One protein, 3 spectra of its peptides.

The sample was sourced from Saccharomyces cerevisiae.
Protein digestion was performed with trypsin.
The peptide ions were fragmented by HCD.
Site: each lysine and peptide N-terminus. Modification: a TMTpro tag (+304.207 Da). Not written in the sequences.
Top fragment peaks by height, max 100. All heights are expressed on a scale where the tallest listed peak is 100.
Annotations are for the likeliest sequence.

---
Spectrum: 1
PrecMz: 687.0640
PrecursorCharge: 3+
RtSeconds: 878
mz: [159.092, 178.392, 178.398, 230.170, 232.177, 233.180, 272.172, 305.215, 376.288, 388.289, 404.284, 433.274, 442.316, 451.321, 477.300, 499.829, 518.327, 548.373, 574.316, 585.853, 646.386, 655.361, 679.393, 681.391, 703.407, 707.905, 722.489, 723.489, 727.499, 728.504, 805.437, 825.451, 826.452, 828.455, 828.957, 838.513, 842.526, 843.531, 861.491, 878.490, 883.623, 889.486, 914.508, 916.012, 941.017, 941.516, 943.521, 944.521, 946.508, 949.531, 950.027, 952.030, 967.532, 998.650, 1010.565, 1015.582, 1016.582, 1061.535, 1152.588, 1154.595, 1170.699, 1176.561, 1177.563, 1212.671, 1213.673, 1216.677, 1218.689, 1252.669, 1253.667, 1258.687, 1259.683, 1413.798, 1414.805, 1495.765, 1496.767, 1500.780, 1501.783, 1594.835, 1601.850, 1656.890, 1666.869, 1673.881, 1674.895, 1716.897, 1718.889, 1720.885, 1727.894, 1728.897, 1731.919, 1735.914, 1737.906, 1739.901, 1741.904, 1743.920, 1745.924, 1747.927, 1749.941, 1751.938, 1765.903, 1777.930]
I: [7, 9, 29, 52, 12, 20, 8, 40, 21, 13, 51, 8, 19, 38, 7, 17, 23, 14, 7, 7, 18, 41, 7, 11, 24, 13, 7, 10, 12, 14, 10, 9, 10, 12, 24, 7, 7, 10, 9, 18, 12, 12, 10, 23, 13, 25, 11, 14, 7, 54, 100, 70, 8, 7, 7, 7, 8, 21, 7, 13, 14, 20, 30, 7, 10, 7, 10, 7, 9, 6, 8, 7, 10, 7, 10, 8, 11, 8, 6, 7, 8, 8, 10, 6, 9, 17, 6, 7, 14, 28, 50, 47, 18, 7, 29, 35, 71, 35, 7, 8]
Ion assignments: 159.092 imm W, 305.215 whole tag, 376.288 a(1), 404.284 b(1), 442.316 y(2)++, 451.321 y(1), 499.829 y(3)++, 518.327 b(2), 585.853 y(5)++, 646.386 b(3), 681.391 precursor-NH3+++, 703.407 b(4), 828.455 y(9)++, 828.957 y(9)++ isotope, 861.491 a(5), 883.623 y(2), 889.486 b(5), 946.508 b(6), 998.650 y(3), 1061.535 b(7), 1170.699 y(5), 1176.561 b(8), 1413.798 y(7), 1414.805 y(7) isotope
Plausible peptides:
  VNQGWGDDKK: 0.99

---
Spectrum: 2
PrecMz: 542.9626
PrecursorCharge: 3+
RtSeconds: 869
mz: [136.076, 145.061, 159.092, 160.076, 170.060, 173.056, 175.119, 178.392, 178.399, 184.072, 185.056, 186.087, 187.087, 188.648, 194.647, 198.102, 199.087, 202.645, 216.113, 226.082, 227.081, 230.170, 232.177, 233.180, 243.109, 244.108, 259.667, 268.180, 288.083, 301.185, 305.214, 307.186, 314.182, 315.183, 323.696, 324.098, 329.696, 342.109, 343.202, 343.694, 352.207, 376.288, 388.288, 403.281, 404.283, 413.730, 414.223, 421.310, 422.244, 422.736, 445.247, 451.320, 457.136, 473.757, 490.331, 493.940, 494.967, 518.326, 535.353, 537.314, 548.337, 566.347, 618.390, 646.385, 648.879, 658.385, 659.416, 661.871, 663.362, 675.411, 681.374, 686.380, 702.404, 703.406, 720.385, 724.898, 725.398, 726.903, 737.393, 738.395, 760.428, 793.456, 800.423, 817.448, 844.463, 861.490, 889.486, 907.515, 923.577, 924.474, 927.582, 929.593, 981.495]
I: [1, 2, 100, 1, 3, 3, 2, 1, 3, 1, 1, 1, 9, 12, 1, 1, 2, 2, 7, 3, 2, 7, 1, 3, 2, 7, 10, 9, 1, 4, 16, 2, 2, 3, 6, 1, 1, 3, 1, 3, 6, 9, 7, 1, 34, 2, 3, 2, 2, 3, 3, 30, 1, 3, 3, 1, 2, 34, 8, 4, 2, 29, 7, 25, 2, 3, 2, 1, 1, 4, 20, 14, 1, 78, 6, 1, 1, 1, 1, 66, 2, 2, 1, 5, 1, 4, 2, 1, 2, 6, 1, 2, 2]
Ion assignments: 145.061 internal-GD-CO, 159.092 imm W, 173.056 internal-GD, 186.087 internal-QG, 216.113 internal-GW-CO, 243.109 internal-NQ, 244.108 internal-GW, 288.083 internal-GDD, 305.214 whole tag, 376.288 a(1), 404.283 b(1), 451.320 y(1), 490.331 a(2), 518.326 b(2), 548.337 y(2)-H2O, 566.347 y(2), 618.390 a(3), 646.385 b(3), 663.362 y(3)-H2O, 675.411 a(4), 681.374 y(3), 686.380 b(4)-NH3, 703.406 b(4), 720.385 y(4)-H2O, 738.395 y(4), 861.490 a(5), 889.486 b(5), 924.474 y(5), 981.495 y(6)
Plausible peptides:
  VNQGWGDDK: 0.99

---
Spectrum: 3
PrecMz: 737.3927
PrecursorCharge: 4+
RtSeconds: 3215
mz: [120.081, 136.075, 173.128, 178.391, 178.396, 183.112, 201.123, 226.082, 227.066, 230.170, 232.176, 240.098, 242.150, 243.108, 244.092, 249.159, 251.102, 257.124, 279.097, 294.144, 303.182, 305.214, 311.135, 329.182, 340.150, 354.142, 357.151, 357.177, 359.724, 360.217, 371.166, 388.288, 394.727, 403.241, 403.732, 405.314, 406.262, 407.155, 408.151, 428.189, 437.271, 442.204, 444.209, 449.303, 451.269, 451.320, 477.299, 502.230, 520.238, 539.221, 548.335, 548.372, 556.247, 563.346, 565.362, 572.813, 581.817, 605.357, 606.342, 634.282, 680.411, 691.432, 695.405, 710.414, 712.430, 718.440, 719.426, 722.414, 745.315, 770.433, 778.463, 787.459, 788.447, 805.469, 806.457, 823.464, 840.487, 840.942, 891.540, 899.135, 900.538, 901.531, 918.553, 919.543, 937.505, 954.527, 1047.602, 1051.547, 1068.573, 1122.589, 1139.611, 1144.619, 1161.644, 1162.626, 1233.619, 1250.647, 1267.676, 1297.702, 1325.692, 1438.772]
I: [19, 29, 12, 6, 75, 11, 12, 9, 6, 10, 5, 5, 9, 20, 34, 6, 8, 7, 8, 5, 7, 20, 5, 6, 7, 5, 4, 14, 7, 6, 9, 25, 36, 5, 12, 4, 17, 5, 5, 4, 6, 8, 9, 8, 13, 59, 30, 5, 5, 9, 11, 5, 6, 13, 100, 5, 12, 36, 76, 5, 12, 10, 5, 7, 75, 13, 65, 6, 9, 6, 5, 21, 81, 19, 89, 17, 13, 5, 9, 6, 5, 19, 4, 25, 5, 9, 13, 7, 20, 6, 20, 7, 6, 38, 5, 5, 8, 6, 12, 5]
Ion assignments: 120.081 imm F, 136.075 imm Y, 173.128 internal-LS-CO, 183.112 internal-LS-H2O, 201.123 internal-LS, 242.150 internal-QL, 243.108 internal-NQ, 244.092 internal-QD, 251.102 internal-DY-CO, 257.124 internal-QQ, 279.097 internal-DY, 305.214 whole tag, 329.182 internal-QLS, 357.151 internal-NNQ, 357.177 internal-LQD, 371.166 internal-NQQ, 406.262 b(1), 407.155 internal-QDY, 428.189 internal-QANN, 442.204 internal-NQQA, 444.209 internal-SLQD, 449.303 a(2), 451.320 y(1), 477.299 b(2), 520.238 internal-LQDY, 548.335 y(2)-NH3, 565.362 y(2), 605.357 b(3), 695.405 y(3)-NH3, 712.430 y(3), 718.440 b(4), 787.459 b(5)-H2O, 788.447 b(5)-NH3, 805.469 b(5), 823.464 y(4)-NH3, 840.487 y(4), 900.538 b(6)-H2O, 901.531 b(6)-NH3, 918.553 b(6), 937.505 y(5)-NH3, 954.527 y(5), 1051.547 y(6)-NH3, 1068.573 y(6), 1122.589 y(7)-NH3, 1139.611 y(7), 1144.619 b(8)-NH3, 1161.644 b(8), 1250.647 y(8)-NH3, 1267.676 y(8)
Plausible peptides:
  TAQLSLQDYLNQQANNQFNK: 0.99

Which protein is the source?
Suppressor protein STM1 (STM1, P39015).

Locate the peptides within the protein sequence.
VNQGWGDDK (106-114), VNQGWGDDKK (106-115), TAQLSLQDYLNQQANNQFNK (146-165).

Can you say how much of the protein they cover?
The peptides include 30 of the 273 residues of the protein (11%).